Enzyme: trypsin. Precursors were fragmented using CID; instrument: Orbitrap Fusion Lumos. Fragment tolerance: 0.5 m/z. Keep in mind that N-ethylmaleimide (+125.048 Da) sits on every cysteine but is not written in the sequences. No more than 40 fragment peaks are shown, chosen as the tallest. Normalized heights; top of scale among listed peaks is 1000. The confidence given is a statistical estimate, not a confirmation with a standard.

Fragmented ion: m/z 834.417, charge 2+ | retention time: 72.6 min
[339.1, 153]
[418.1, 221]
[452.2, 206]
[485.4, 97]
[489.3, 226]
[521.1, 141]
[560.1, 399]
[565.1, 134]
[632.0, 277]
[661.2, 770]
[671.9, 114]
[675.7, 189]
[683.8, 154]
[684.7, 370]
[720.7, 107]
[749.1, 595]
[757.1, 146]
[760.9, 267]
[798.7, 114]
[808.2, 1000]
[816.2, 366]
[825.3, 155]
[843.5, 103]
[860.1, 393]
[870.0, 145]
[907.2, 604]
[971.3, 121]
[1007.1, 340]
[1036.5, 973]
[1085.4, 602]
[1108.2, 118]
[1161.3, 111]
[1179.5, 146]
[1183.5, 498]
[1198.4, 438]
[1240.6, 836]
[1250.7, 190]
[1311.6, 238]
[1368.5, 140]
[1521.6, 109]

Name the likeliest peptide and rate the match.
AVEQGFEVFTAAEAAK (confidence 99%)

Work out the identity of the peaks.
y(4) 418.1
b(5) 485.4
y(5) 489.3
y(6) 560.1
b(6) 632.0
y(7) 661.2
y(13)-H2O^2 675.7
y(13)^2 684.7
y(14)^2 749.1
y(15)^2 798.7
y(8) 808.2
parent-H2O^2 825.3
b(8) 860.1
y(9) 907.2
b(9) 1007.1
y(10) 1036.5
b(10) 1108.2
b(11)-H2O 1161.3
b(11) 1179.5
y(11) 1183.5
y(12) 1240.6
y(13) 1368.5
b(15) 1521.6

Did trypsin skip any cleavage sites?
No.

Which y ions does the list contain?
y4, y5, y6, y7, y8, y9, y10, y11, y12, y13, y14 and y15.

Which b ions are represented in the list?
b5, b6, b8, b9, b10, b11 and b15.